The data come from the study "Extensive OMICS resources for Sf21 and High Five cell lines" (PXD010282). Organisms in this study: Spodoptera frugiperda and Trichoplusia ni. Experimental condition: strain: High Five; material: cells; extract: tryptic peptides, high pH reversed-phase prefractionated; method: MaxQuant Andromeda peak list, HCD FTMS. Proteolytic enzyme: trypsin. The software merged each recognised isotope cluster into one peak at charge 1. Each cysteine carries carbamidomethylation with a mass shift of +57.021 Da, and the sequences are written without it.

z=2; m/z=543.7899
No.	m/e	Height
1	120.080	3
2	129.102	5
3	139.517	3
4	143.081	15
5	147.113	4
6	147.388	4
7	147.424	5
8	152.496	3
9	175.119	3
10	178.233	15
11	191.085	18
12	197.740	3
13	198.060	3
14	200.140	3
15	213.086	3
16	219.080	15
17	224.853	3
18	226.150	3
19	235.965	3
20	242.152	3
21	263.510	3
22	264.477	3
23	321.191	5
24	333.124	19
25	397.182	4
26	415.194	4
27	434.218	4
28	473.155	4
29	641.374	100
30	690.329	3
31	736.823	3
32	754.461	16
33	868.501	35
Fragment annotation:
175.119  y1
191.085  a2
219.080  b2
242.152  int. QL
321.191  y5^2+
333.124  b3
641.374  y5
754.461  y6
868.501  y7
Proposed peptide: SMNLPQQLR
Match confidence: 0.98
Alternative assignments: nothing close
Mods: none
Elemental formula: C45H79N15O14S
Calculated mass: 1085.5652 Da
Precursor error: +0.1 ppm
Share of listed intensity explained: 68%
Bonds covered: 4 of 8
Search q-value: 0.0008
Precursor neutral mass: 1085.565 Da
Order not shown by the fragments: S1-M2, P5-L8